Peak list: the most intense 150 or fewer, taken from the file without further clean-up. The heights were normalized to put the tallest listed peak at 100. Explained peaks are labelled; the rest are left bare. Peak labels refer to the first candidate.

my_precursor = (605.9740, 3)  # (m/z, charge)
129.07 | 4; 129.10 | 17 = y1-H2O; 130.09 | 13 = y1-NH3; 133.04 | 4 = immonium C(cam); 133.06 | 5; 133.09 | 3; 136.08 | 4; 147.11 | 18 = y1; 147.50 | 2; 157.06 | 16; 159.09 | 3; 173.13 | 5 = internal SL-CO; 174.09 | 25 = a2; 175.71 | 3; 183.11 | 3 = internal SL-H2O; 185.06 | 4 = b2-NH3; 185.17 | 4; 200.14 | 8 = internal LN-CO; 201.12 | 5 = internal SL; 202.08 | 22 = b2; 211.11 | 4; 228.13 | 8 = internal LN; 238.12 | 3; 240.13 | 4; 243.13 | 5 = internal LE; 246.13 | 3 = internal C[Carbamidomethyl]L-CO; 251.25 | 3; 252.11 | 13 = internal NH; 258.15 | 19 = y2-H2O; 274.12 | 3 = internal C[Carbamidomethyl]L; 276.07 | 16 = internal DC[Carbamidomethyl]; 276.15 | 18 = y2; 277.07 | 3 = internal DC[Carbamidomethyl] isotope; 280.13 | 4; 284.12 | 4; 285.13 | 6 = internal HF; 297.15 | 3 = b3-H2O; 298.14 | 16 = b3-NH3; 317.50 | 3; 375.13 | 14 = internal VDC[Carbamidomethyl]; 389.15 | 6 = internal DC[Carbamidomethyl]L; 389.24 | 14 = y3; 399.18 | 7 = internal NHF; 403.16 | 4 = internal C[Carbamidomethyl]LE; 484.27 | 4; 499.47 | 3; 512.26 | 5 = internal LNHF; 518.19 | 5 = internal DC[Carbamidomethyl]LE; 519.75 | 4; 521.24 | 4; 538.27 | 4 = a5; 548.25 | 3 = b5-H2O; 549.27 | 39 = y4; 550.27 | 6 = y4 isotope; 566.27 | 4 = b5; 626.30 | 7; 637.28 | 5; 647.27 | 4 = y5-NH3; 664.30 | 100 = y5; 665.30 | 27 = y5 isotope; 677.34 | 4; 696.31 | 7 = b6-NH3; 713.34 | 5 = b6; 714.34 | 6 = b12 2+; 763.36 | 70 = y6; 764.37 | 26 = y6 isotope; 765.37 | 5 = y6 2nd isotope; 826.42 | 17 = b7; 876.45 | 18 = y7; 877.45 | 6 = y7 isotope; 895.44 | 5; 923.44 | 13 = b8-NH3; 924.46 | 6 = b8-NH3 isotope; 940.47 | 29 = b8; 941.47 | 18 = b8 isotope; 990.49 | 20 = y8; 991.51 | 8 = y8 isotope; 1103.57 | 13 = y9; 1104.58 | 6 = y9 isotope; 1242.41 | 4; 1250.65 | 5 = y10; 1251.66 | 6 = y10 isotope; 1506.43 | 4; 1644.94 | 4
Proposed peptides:
#1 NSLNHFLNLVDC[Carbamidomethyl]LEK: 99%
Modified residues: carbamidomethylation on C12; Elemental formula: C79H126N22O25S; Calculated monoisotopic mass: 1814.8985 Da; Bond coverage: 11 of 14; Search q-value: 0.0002; Protein: Recombination protein RecR (recR, P56214); Species: Helicobacter pylori; Observed mass: 1814.900 Da; Stretches of unproven order: N1-S2, L3-H5

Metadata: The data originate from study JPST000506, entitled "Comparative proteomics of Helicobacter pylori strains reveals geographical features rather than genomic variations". The protease here was trypsin.